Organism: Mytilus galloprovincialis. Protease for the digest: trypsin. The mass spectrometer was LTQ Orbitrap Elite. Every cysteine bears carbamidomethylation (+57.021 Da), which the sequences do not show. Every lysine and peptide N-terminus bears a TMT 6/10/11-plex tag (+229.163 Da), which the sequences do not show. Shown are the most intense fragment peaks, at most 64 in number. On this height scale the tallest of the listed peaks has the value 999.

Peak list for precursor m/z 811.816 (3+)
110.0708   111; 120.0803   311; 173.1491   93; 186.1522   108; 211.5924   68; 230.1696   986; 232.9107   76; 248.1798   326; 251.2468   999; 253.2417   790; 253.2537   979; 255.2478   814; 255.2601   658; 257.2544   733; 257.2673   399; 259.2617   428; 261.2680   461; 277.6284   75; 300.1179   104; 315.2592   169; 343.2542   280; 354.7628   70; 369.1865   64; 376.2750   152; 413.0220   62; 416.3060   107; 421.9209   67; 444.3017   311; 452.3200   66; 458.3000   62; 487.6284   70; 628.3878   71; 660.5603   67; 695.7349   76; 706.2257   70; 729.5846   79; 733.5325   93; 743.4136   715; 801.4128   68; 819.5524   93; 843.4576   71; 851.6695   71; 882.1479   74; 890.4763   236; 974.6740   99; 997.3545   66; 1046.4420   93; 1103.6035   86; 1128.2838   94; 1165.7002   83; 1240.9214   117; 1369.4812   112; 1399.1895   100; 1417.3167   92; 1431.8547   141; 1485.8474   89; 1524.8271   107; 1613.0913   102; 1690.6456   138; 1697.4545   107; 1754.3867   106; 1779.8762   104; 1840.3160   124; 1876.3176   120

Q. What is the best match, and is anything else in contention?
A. LTPSDFLAQQEAGIKK, probability 99%

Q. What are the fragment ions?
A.
imm F	120.0803
cleaved tag	230.1696
a1	315.2592
b1	343.2542
y1	376.2750
a2	416.3060
b2	444.3017
y4(2+)	452.3200
b4	628.3878
y2	733.5325
b5	743.4136
b6	890.4763
y5	974.6740

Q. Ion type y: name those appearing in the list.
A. y1, y2, y4 and y5.

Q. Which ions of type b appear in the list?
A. b1, b2, b4, b5 and b6.

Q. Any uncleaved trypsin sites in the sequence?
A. missed=1; after K15.